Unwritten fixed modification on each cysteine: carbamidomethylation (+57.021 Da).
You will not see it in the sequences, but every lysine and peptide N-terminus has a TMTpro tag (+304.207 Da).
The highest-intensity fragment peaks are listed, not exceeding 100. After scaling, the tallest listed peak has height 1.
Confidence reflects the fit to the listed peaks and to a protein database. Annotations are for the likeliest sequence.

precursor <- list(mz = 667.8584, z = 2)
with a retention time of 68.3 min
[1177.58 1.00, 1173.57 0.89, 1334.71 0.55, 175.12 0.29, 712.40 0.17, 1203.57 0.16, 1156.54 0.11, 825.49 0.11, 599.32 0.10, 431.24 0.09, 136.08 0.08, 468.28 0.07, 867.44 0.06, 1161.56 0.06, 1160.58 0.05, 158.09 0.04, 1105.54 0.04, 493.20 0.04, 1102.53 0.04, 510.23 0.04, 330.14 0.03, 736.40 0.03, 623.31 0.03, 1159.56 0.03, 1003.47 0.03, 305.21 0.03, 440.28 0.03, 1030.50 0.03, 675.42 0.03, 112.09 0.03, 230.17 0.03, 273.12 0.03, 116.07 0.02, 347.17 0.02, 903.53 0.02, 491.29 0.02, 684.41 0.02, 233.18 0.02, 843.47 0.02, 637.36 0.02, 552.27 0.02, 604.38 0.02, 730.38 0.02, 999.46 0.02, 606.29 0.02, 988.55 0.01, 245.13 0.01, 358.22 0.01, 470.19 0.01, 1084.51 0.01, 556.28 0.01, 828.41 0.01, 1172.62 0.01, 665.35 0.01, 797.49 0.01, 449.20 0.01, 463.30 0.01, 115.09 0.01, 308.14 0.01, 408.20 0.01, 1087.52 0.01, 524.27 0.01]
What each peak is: 175.12: y1, 347.17: y3, 510.23: y4, 623.31: y5, 736.40: y6, 867.44: y7, 468.28: b1, 599.32: b2, 712.40: b3, 825.49: b4, 988.55: b5, 158.09: y1-NH3, 273.12: y2-NH3, 330.14: y3-NH3, 493.20: y4-NH3, 606.29: y5-NH3, 440.28: a1, 684.41: a3, 797.49: a4, 1334.71: parent, 358.22: internal MLL, 112.09: imm(R-NH3), 136.08: imm(Y), 305.21: whole tag
Match: YMLLYGDR (0.99)
Mods: only the fixed ones | Formula: C55[13C]7H96N12[15N]2O16S | Precursor error: -0.2 ppm | Bond coverage: 6 of 7 | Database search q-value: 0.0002 | Taxon: Rattus norvegicus | Observed mass: 1333.702 Da
Likely interfering peptide: WLAIDANAR (2+), giving 431.24: y4, 604.38: b2, 675.42: b3, 730.38: y7, 843.47: y8, 903.53: b5

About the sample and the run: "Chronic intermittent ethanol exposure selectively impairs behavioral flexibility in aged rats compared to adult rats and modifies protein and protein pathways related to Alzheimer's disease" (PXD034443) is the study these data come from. In terms of species, the sample is from Rattus norvegicus. Sample details: material: hippocampus; time: aged (70 weeks old at start); tmt mix: ethanol gavage and water gavage rats; fraction: 12. The enzyme used for digestion was trypsin. The measurements were made on Q Exactive HF.